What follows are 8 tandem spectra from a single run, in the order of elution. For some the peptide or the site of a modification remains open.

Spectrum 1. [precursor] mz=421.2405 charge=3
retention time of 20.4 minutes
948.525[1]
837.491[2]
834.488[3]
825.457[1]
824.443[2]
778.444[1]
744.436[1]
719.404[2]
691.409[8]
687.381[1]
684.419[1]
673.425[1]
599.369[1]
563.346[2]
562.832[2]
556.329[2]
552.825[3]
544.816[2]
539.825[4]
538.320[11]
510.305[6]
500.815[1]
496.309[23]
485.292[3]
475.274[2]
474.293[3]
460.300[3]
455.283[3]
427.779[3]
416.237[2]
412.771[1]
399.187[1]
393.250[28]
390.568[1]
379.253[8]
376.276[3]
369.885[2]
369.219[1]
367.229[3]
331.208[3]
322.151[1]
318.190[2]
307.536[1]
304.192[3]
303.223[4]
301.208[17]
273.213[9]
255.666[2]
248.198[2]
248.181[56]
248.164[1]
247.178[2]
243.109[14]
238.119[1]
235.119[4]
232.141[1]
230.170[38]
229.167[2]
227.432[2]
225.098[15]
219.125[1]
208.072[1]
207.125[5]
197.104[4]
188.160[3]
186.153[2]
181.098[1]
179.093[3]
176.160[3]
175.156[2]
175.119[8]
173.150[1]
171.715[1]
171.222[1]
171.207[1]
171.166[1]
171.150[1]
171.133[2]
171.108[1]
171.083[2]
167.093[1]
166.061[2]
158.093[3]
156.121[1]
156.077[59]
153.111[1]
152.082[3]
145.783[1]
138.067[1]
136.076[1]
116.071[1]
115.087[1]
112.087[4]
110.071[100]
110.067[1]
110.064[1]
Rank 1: none found

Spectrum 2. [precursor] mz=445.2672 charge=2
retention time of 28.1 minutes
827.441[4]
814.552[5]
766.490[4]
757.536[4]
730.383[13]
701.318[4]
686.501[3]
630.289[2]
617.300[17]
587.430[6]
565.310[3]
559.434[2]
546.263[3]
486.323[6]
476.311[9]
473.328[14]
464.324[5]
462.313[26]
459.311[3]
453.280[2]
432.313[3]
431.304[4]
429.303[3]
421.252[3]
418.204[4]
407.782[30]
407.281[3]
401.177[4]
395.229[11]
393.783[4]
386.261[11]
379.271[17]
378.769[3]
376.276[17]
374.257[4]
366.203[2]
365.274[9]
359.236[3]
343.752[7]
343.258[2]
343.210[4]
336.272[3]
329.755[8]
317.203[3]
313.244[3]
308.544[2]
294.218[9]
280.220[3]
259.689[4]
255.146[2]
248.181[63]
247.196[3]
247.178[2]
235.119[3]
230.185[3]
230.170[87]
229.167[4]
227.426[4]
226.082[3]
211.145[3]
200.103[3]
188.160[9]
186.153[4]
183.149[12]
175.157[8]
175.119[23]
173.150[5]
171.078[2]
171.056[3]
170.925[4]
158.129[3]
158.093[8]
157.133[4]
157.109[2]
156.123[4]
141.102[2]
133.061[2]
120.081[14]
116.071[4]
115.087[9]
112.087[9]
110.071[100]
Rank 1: unidentified

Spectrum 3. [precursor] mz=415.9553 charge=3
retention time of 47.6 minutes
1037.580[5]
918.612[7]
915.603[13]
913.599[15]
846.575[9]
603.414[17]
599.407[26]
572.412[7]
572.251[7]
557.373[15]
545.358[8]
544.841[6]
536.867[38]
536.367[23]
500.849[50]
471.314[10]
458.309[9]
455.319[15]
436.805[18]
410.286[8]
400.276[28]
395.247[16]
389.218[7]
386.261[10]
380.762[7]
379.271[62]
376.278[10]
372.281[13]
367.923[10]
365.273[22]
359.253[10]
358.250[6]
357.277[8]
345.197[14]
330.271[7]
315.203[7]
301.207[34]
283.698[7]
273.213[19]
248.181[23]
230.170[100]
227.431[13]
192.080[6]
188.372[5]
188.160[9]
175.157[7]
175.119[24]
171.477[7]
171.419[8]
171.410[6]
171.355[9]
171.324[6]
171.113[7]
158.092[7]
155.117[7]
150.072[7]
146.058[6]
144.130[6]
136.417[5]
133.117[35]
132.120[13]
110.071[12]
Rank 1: unidentified

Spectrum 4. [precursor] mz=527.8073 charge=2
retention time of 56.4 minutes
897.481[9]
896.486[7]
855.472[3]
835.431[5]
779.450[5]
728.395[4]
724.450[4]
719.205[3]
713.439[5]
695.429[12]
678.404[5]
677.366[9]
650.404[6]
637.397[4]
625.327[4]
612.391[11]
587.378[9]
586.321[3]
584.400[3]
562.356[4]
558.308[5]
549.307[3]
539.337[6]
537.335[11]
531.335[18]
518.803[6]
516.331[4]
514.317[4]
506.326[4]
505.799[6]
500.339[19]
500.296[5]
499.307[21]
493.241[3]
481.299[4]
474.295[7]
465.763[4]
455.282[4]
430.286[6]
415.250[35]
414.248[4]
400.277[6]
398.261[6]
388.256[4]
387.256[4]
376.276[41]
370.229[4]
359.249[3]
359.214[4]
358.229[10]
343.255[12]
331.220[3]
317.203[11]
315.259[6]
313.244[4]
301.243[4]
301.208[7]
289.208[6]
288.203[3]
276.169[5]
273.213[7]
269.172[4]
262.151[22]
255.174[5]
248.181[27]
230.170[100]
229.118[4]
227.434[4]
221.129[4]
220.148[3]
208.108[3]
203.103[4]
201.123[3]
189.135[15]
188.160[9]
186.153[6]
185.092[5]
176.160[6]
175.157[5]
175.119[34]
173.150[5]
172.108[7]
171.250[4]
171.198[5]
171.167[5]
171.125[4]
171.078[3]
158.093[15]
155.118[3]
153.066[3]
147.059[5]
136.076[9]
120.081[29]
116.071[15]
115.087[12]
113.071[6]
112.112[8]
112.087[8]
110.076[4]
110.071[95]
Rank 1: none found

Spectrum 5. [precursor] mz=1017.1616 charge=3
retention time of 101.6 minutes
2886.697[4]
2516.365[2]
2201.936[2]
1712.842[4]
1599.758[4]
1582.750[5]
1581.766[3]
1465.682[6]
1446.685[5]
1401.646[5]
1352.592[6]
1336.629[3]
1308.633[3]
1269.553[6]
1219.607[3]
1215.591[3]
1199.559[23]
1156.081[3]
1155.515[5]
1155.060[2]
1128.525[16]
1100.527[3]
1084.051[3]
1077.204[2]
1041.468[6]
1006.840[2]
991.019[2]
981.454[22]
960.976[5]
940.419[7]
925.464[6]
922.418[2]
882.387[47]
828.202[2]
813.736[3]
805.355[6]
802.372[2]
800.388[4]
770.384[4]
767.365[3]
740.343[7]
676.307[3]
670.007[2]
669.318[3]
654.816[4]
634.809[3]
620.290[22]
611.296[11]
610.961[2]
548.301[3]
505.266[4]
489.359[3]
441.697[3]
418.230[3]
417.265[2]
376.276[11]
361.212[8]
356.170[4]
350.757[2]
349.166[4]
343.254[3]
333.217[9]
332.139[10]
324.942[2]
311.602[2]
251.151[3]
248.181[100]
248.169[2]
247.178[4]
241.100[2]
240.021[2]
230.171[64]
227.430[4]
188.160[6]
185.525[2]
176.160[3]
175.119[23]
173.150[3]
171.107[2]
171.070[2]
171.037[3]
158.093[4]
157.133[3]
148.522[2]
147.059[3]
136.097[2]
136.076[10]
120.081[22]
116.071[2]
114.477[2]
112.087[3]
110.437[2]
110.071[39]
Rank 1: no confident match

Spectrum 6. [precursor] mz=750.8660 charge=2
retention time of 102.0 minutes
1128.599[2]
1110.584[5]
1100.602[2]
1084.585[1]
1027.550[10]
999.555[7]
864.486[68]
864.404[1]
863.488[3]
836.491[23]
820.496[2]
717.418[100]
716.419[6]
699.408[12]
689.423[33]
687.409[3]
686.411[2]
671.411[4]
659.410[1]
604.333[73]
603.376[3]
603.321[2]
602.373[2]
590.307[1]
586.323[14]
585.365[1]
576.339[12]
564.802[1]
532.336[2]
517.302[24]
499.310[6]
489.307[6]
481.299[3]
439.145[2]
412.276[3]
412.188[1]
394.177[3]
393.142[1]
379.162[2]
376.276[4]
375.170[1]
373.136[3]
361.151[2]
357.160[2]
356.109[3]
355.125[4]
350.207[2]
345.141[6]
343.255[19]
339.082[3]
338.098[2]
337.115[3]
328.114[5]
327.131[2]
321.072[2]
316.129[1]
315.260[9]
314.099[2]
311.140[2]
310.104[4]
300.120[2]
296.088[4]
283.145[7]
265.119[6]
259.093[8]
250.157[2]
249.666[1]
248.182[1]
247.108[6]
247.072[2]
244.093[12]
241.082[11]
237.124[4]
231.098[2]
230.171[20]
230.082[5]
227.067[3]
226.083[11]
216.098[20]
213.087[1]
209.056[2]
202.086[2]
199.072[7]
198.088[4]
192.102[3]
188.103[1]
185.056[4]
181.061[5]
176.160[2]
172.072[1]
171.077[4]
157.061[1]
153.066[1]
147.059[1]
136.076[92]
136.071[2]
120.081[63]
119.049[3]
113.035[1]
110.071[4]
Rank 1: unknown

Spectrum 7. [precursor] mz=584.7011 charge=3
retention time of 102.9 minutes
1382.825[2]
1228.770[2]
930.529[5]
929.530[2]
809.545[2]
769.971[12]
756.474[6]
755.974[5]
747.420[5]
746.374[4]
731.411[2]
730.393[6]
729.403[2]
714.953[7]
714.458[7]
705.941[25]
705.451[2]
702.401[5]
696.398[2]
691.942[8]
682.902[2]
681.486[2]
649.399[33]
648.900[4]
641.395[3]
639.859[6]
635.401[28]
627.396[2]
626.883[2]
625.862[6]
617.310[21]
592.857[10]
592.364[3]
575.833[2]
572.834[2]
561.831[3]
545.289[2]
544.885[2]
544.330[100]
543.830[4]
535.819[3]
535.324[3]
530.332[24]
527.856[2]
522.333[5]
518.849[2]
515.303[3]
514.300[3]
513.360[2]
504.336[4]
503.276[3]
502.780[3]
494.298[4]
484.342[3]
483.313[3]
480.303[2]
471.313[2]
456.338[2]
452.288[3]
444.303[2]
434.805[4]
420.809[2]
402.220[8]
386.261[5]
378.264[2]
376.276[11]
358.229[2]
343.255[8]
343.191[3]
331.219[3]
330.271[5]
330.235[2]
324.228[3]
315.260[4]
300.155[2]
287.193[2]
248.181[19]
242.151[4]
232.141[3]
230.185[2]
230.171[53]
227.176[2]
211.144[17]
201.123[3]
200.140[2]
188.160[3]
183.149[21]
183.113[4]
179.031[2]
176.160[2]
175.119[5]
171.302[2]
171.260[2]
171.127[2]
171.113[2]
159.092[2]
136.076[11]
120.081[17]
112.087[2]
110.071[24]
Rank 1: unidentified

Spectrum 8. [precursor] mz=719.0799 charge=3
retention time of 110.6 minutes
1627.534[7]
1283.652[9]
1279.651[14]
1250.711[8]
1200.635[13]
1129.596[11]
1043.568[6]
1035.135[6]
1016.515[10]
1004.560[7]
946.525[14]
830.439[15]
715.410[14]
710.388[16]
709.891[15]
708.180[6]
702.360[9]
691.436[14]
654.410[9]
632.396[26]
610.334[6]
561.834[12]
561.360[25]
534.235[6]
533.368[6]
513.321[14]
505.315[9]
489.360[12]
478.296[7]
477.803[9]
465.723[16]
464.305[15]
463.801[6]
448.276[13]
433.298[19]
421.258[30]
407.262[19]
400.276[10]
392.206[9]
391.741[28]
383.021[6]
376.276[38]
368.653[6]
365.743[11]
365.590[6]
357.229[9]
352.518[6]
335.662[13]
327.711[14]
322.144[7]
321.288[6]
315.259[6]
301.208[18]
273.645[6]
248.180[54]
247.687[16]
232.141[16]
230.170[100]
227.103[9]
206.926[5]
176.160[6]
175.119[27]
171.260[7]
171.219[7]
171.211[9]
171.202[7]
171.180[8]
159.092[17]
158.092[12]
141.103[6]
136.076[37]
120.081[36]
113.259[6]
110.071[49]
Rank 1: unidentified

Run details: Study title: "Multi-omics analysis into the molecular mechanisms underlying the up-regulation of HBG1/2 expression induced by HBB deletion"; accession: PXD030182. The sample derives from Homo sapiens. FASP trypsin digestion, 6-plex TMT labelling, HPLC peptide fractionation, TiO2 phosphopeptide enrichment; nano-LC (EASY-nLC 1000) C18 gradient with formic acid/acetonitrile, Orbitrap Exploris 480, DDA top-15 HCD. Sample conditions: strain: HUDEP2; material: cells; mixed conditions: wild type and HBB knockout. Protein cleavage by trypsin. The fragmentation method was HCD.